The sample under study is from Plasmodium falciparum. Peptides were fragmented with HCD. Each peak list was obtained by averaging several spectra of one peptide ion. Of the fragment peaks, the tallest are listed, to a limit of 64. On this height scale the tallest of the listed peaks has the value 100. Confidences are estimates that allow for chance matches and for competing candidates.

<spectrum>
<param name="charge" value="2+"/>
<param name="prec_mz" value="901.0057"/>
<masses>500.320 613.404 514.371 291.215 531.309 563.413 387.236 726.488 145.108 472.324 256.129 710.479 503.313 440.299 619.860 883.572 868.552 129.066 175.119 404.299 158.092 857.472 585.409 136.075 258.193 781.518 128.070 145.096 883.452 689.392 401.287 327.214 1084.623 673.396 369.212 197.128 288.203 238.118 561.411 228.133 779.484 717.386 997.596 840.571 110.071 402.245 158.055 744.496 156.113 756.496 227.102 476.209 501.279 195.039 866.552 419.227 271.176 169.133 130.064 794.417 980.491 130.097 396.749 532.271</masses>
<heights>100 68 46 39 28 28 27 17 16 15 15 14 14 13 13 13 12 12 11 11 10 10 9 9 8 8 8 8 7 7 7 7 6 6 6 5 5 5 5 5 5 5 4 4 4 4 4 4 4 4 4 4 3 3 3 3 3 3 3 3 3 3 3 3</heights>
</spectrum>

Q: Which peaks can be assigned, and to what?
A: 145.108 [whole tag], 258.193 [b1], 291.215 [y1], 503.313 [a3], 531.309 [b3], 563.413 [y2], 689.392 [a4], 710.479 [y3], 717.386 [b4], 781.518 [y4], 868.552 [y5], 997.596 [y6], 1084.623 [y7]

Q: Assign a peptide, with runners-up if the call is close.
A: (+144.10)-LC(+57.02)IWSESAFK(+144.10)K(+144.10) (prob. 99%)

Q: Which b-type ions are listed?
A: b1, b3 and b4.

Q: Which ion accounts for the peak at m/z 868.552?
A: The ion y5 gives the peak at m/z 868.552; it corresponds to the last 5 residues (SAFKK), charge 1+.

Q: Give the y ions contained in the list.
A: y1, y2, y3, y4, y5, y6 and y7.